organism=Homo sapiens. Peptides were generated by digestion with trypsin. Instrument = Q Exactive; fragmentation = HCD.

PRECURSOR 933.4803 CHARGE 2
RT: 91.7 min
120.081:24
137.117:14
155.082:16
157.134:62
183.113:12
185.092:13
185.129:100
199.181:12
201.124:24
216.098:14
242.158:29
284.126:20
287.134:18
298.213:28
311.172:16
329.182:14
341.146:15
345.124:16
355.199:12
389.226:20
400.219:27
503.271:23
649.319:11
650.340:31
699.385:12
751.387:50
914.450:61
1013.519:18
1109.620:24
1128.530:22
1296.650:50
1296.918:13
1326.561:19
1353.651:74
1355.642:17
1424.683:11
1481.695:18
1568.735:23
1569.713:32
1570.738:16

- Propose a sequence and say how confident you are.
  ALLSGAGPADVYTFNFSK(+8.01) - 99%

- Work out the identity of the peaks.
  imm. F	120.081
y1-H2O	137.117
GP internal	155.082
a2	157.134
LS-H2O internal	183.113
b2	185.129
LS internal	201.124
SGA internal	216.098
y2	242.158
PAD internal	284.126
b3	298.213
LSGA internal	329.182
GPAD internal	341.146
y3	389.226
y4	503.271
y5	650.340
y6	751.387
y7	914.450
y8	1013.519
y9	1128.530
y11	1296.650
y12	1353.651
y13	1424.683
y14	1481.695
y15	1568.735